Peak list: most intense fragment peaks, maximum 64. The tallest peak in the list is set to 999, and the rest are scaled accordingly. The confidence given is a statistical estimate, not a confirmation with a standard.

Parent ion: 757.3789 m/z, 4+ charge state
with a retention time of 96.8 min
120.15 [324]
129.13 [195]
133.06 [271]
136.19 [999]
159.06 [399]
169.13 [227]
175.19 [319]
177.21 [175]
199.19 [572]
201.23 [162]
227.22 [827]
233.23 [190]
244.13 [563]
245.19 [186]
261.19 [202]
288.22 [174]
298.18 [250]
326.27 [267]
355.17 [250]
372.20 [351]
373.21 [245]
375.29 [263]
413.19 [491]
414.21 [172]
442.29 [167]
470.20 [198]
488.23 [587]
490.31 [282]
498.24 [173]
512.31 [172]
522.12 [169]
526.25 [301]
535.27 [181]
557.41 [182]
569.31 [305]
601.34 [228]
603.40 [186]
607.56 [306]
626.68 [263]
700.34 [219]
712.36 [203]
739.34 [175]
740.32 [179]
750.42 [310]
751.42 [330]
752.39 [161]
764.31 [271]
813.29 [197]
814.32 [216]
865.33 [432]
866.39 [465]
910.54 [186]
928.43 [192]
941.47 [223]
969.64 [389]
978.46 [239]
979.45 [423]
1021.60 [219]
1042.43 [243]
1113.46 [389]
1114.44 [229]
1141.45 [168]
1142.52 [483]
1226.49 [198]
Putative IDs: {"IIVPGMSDIYPAEDLWLANNNMGSHLR": 0.99}
Modifications: none | Formula: C134H208N36O40S2 | Calculated monoisotopic mass: 3025.4790 Da | Precursor error: +2.5 ppm | Matched intensity: 39% | Cleavages seen: 15 of 26 | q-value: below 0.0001 | Observed mass: 3025.486 Da
Peaks accounted for: imm. Y at 136.19 | imm. W at 159.06 | y1 at 175.19 | a2 at 199.19 | b2 at 227.22 | y2 at 288.22 | a3 at 298.18 | b3 at 326.27 | y4 at 512.31 | y10^2 at 557.41 | y5 at 569.31 | y6 at 700.34 | b14^2 at 751.42 | b8 at 813.29 | y7 at 814.32 | y8-H2O at 910.54 | y8 at 928.43 | y17^2 at 969.64 | y9 at 1042.43 | y10 at 1113.46 | y10 13C at 1114.44 | y11 at 1226.49

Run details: Sampled organism(s): Salmonella phage SPN3US. Sample conditions: material: cells; medium: M9CA medium with glucose. Protein cleavage by trypsin. MS/MS acquired on Orbitrap Fusion Lumos. MS2 resolution: low (0.5 m/z tolerance).